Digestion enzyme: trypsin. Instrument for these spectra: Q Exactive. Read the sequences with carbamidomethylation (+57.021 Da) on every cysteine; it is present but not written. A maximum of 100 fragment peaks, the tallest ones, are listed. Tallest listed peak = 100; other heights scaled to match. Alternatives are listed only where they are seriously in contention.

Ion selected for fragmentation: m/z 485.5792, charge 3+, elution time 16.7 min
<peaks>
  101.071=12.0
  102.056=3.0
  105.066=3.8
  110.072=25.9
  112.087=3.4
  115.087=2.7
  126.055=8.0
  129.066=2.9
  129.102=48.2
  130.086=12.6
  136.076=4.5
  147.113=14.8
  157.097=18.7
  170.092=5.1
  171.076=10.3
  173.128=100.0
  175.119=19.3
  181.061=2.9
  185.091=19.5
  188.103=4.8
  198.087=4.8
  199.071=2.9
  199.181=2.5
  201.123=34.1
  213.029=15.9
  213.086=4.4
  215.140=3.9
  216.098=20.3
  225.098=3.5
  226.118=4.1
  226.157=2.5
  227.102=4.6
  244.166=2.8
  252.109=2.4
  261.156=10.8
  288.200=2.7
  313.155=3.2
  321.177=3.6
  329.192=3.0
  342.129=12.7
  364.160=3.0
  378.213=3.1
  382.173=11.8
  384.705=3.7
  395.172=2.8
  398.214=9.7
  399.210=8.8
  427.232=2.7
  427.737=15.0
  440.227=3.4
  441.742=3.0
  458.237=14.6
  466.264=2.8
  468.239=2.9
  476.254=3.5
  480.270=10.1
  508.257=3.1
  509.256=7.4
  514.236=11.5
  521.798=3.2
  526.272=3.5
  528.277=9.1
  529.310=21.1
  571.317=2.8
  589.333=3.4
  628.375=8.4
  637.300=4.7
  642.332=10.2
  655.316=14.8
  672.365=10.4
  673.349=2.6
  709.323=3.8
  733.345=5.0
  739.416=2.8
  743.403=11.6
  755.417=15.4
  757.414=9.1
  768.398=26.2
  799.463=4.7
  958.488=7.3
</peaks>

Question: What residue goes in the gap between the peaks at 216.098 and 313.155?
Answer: The interval measures 97.057 and matches proline (P), residue mass 97.053.

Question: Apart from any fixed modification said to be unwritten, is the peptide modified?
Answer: No modifications to list.

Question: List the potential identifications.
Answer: {"QSPSPSQATIHSSK": "99%"}

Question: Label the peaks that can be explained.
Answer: {"129.102": "y1-H2O", "110.072": "immonium H", "216.098": "b2", "147.113": "y1", "655.316": "y13-NH3++", "458.237": "y4", "130.086": "y1-NH3", "101.071": "a1", "382.173": "b4-H2O", "743.403": "y7", "672.365": "y6", "528.277": "y10++", "958.488": "y9", "198.087": "b2-H2O", "188.103": "a2", "321.177": "y3", "440.227": "y4-H2O", "313.155": "b3", "199.071": "b2-NH3", "571.317": "y5", "427.232": "y8-H2O++"}

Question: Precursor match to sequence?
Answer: Error in ppm: -0.2 (calculated m/z 485.5793).

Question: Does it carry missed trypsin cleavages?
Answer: Zero missed sites.

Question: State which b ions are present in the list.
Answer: b2 and b3.

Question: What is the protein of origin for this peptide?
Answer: DDHD domain-containing protein (DPMN_015769, A0A9D4NDG2), residues 326 to 339 (not unique: other genes encoding it, 1).